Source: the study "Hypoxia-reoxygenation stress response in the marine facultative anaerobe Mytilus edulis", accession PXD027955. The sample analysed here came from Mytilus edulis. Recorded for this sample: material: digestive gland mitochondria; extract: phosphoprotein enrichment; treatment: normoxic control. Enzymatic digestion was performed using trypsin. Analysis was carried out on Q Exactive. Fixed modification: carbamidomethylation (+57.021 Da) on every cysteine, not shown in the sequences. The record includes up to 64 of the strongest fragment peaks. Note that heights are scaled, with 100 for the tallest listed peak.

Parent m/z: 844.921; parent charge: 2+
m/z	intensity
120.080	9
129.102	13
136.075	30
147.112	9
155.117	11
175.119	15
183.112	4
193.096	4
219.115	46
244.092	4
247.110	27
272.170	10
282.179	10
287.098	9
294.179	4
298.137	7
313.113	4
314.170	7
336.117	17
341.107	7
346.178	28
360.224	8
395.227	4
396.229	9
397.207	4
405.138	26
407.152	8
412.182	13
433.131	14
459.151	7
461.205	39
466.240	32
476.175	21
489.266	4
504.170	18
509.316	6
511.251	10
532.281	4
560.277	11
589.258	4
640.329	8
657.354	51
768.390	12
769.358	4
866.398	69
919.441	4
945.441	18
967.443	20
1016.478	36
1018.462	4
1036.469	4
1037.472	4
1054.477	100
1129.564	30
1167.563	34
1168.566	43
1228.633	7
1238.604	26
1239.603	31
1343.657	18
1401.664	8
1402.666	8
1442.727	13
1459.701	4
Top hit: M[Oxidation]VVDVIACQPAENVK, probability 0.99
Mods: oxidation on M1
Elemental formula: C71H121N19O24S2
Explained intensity: 41%
Backbone bonds with an ion: 10 of 14
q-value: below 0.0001
From protein: Ras GTPase-activating-like protein IQGAP1,Ras GTPase-activating-like protein IQGAP3,Ras GTPase-activating-like protein IQGAP2 (MEDL_30399, A0A8S3S8P5)
Residues: 1158-1172
Species: Mytilus edulis
Observed mass: 1687.827 Da
Order not fixed by the main ion series: M1-V2, C8-Q9, P10-A11, N13-V14
Fragment annotation:
y1-H2O 129.10
y1 147.11
b2-CH4SO 183.11
a2 219.12
b2 247.11
b3-CH4SO 282.18
internal-PAE 298.14
internal-VVD 314.17
b3 346.18
y3 360.22
b4-CH4SO 397.21
internal-PAEN 412.18
b4 461.21
y4 489.27
internal-PAENV 511.25
a5 532.28
b5 560.28
y6-NH3 640.33
y6 657.35
y7-NH3 768.39
y8 945.44
y9 1016.48
y10 1129.56
y11 1228.63
y12 1343.66
y13 1442.73